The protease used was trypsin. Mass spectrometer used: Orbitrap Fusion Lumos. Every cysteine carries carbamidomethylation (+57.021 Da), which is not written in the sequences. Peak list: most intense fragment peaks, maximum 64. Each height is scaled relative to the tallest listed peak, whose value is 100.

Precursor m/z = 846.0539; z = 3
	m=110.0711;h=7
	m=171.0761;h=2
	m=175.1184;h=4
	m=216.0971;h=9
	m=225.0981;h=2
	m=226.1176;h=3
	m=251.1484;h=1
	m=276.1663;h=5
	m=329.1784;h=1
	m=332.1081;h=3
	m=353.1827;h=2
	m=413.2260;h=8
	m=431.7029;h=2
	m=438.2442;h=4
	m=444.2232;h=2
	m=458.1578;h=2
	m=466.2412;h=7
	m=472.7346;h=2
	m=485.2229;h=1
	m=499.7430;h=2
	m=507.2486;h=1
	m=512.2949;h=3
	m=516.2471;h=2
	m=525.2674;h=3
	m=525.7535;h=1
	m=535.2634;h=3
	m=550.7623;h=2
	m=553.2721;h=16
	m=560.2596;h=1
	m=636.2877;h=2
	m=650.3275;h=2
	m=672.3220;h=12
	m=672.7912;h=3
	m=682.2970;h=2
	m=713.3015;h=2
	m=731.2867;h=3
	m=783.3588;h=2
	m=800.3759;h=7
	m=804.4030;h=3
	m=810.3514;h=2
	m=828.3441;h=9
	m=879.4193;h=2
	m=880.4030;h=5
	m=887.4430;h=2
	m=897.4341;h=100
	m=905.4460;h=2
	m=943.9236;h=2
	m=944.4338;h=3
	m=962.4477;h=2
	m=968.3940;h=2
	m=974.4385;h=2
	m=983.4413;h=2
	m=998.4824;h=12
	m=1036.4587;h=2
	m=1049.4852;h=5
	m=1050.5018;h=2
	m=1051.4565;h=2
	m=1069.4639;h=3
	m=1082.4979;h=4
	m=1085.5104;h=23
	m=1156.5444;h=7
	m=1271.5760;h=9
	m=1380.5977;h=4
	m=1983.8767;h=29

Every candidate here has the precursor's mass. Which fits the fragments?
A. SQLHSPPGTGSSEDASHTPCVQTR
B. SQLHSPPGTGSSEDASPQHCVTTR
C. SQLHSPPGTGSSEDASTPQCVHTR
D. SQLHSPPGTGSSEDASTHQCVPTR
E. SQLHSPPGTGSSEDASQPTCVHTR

Result: C, SQLHSPPGTGSSEDASTPQCVHTR. Number of matched b and y ions: 19 for A, 19 for B, 24 for C, 20 for D and 22 for E.

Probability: 99%
Marked peaks: 175.1184 is y1+, 276.1663 is y2+, 413.2260 is y3+, 512.2949 is y4+, 672.3220 is y5+, 800.3759 is y6+, 897.4341 is y7+, 998.4824 is y8+, 499.7430 is y8++, 1085.5104 is y9+, 1156.5444 is y10+, 1271.5760 is y11+, 636.2877 is y11++, 943.9236 is y18++, 1983.8767 is y19+, 216.0971 is b2+, 329.1784 is b3+, 466.2412 is b4+, 553.2721 is b5+, 650.3275 is b6+, 804.4030 is b8+, 905.4460 is b9+, 1049.4852 is b11+, 1380.5977 is b14+, 783.3588 is y6-NH3+, 879.4193 is y7-H2O+, 880.4030 is y7-NH3+, 983.4413 is y19-H2O++, 535.2634 is b5-H2O+, 887.4430 is b9-H2O+, 444.2232 is b9-H2O++, 472.7346 is b10-H2O++, 516.2471 is b11-H2O++, 560.2596 is b12-NH3++, 682.2970 is b14-NH3++, 438.2442 is a4+, 225.0981 is internal-HS, 226.1176 is internal-PQ, 251.1484 is internal-LH, 332.1081 is internal-SED, 353.1827 is internal-PPGT, 110.0711 is imm(H), 944.4338 is y18++ iso1